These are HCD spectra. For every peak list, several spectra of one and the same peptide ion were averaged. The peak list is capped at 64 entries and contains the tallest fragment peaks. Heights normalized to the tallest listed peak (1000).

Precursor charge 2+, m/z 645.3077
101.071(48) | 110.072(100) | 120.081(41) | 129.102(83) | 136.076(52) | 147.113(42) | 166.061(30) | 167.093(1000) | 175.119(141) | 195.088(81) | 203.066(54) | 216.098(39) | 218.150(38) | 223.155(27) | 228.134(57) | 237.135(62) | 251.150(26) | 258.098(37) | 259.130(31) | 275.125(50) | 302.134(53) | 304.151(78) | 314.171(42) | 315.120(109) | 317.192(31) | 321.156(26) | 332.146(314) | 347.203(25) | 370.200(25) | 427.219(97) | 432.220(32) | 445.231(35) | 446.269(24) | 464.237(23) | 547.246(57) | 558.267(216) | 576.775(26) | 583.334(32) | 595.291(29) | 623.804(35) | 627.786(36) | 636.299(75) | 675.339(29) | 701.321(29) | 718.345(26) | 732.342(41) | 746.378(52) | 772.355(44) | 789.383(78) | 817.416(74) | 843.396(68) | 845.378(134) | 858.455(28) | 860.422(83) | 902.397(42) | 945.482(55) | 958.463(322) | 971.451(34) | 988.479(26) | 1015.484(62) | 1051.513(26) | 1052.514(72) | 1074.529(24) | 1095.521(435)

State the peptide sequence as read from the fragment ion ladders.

The precursor ion at m/z 645.3077 carries charge 2+, so its neutral mass is 1288.601 Da.

Here is the y series, read from the C-terminus and starting from water plus a proton (19.018):
y1 175.119: +156.101 = R
y3 317.192: +142.073 = a mass that would fit A + A
y4 432.220: +115.028 = D
y5 547.246: +115.026 = D
y6 718.345: +171.099 = K(+43.01)
y7 789.383: +71.038 = A
y8 860.422: +71.039 = A
y9 988.479: +128.057 = Q
From: last y ion; to: whole peptide (MH+); difference: 301.13 = an unresolved gap

b series | from N-terminus | start H+ (1.007):
b2 203.066: +202.059 = a mass that would fit A + M, or C + V, or D + S
b3 302.134: +99.068 = V

Putting the steps together: [202.059]VQAAK(carb)DD[142.073]R. This is not a full sequence.

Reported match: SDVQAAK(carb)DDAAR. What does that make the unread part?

202.059 Da is SD, whose residues add up to 202.059.
142.073 Da is AA, whose residues add up to 142.074.
Its calculated mass is 1288.601 Da, and the precursor gives 1288.601.

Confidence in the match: high
Identified fragments: y1 = 175.119; y3 = 317.192; y4 = 432.220; y5 = 547.246; y6 = 718.345; y7 = 789.383; y8 = 860.422; y9 = 988.479; b2 = 203.066; b3 = 302.134; y6-NH3 = 701.321; y7-NH3 = 772.355; y8-NH3 = 843.396; y9-NH3 = 971.451; parent-H2O 2+ = 636.299; imm. Q = 101.071